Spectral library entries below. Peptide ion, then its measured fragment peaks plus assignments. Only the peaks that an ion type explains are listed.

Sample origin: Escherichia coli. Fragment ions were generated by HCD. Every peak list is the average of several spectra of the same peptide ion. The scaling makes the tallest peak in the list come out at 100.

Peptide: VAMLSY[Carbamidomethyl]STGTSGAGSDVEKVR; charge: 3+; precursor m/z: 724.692
889.472 <100> = y8
630.392 <66> = y5
175.119 <48> = y1
531.324 <47> = y4
1017.531 <44> = y10
402.281 <40> = y3
745.419 <37> = y6
832.451 <32> = y7
960.509 <27> = y9
1104.563 <26> = y11
136.076 <23> = Imm-Y
274.187 <16> = y2
445.240 <16> = y8++
171.113 <11> = b2
143.118 <10> = a2
871.464 <9> = y8-H2O
416.728 <9> = y7++
260.087 <8> = internal GSD
872.452 <8> = y8-NH3
242.077 <8> = internal GSD-H2O
509.271 <7> = y10++
385.255 <7> = y3-NH3
480.759 <7> = y9++
315.699 <7> = y5++
Confidence: 99%

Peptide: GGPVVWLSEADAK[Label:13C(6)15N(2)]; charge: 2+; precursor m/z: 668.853
212.103 <100> = b3
283.176 <84> = a4
137.116 <79> = y1-H2O
226.164 <67> = y2
311.171 <51> = b4
159.091 <50> = Imm-W
628.302 <49> = y6
155.127 <42> = y1
341.190 <34> = y3
412.228 <33> = y4
741.387 <33> = y7
927.465 <27> = y8
102.055 <25> = Imm-E
288.119 <20> = internal SEA
403.145 <18> = internal SEAD
541.271 <15> = y5
Confidence: 99%